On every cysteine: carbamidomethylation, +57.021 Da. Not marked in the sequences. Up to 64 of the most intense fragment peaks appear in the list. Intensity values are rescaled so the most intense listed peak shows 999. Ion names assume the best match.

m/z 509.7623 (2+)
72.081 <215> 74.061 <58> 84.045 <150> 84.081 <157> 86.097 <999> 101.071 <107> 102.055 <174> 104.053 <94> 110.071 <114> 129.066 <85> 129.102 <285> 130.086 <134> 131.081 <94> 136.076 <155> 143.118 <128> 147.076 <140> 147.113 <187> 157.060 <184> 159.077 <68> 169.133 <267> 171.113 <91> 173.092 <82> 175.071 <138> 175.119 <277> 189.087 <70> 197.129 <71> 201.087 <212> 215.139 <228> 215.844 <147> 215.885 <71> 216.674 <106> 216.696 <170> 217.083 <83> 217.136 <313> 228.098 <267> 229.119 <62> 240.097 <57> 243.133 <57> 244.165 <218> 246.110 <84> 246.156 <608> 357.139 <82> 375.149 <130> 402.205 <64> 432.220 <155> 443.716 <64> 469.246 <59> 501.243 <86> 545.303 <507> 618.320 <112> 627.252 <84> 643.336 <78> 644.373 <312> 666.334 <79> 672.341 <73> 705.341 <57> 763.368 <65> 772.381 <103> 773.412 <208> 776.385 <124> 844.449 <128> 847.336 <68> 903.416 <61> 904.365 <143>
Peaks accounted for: 72.08: immonium V, 84.05: immonium E-H2O, 86.10: immonium L/I, 102.06: immonium E, 131.08: internal SA-CO, 147.08: a2, 157.06: b2-H2O, 159.08: internal SA, 173.09: internal AE-CO, 175.07: b2, 175.12: y1, 201.09: internal AE, 228.10: b3-H2O, 229.12: internal EV, 246.11: b3, 246.16: y2, 357.14: b4-H2O, 375.15: b4, 432.22: y4, 501.24: parent-NH3 2+, 545.30: y5, 644.37: y6, 773.41: y7, 844.45: y8
Leading candidate: SSAEVIADAR
Confidence: 99%
Mods: none | Monoisotopic mass: 1017.5091 Da | Precursor error: +0.9 ppm | Intensity explained: 53% | Cleavages seen: 7 of 9 | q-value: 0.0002 | Residues the ladder does not order: A7-D8

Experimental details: Proteolytic enzyme: trypsin. MS instrument: Q Exactive HF-X | fragmentation: HCD.